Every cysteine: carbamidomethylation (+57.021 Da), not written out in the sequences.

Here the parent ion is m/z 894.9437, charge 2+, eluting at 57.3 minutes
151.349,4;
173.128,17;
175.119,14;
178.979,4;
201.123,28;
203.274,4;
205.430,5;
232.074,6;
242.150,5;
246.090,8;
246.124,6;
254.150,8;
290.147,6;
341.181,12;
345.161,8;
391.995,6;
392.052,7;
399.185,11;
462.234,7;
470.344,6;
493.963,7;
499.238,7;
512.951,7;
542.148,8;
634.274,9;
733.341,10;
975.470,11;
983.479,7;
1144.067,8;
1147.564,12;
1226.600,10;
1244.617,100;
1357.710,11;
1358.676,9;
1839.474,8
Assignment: SLACLPTAEIVSAGEDR (confidence 99%)
Molecular formula: C74H125N21O28S; Mass error: +0.3 ppm; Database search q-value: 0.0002; Source protein: Ubiquitin homeostasis protein lub1 (MMYC01_204511, A0A175W6J4); Species: Madurella mycetomatis; Measured neutral mass: 1787.873 Da
Ions assigned:
151.349,4 = none;
173.128,17 = a2+;
175.119,14 = y1+;
178.979,4 = none;
201.123,28 = b2+;
203.274,4 = none;
205.430,5 = none;
232.074,6 = AC internal;
242.150,5 = none;
246.090,8 = none;
246.124,6 = none;
254.150,8 = b3-H2O+;
290.147,6 = y2+;
341.181,12 = none;
345.161,8 = LAC internal;
391.995,6 = none;
392.052,7 = none;
399.185,11 = PTAE internal;
462.234,7 = none;
470.344,6 = none;
493.963,7 = none;
499.238,7 = none;
512.951,7 = none;
542.148,8 = none;
634.274,9 = y6+;
733.341,10 = y7+;
975.470,11 = y9+;
983.479,7 = none;
1144.067,8 = none;
1147.564,12 = y11+;
1226.600,10 = y12-H2O+;
1244.617,100 = y12+;
1357.710,11 = y13+;
1358.676,9 = none;
1839.474,8 = none

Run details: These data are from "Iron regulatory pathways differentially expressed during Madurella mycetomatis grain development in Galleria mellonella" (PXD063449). Sample from Madurella mycetomatis. Experimental condition: strain: MM55; material: mycelia; treatment: iron limitation; time: 7 days; medium: iron-deplete yeast nitrogen base with glucose and glutamine, pH 6.5; extract: SDS lysate, FASP tryptic digest. Cleavage enzyme: trypsin. The instrument was Q Exactive, and the fragmentation method was HCD.